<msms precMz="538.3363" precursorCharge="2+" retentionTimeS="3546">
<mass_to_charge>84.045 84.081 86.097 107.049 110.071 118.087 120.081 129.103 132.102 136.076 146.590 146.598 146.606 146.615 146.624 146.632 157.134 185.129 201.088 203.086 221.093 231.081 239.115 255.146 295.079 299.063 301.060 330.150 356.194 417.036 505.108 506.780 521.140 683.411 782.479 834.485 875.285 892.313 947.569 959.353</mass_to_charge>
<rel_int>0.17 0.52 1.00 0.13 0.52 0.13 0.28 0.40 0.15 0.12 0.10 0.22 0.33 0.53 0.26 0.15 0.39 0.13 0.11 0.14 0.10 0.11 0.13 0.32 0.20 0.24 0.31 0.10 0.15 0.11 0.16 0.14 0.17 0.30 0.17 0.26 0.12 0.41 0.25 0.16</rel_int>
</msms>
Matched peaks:
ion	m/z
immonium K-NH3	84.081
immonium L/I	86.097
y1	118.087
immonium F	120.081
y7	834.485
y8	947.569
Sequence: KLNSRLFVV (prob. 80%); or KLERLAAKF (prob. 10%)
The fragments do not clearly separate these candidates.

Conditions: Species of origin: Homo sapiens. Conditions of this sample: run type: fraction series; strain: SK-N-MC expressing HLA-A*02:01; material: cells; health: Ewing sarcoma; treatment: interferon gamma; dose: 100 IU/mL; time: 24 h; extract: HLA class I peptides (bb7.2 immunoprecipitation); fraction: 5. No protease was added before measurement. Precursors were fragmented using HCD; instrument: Orbitrap Fusion.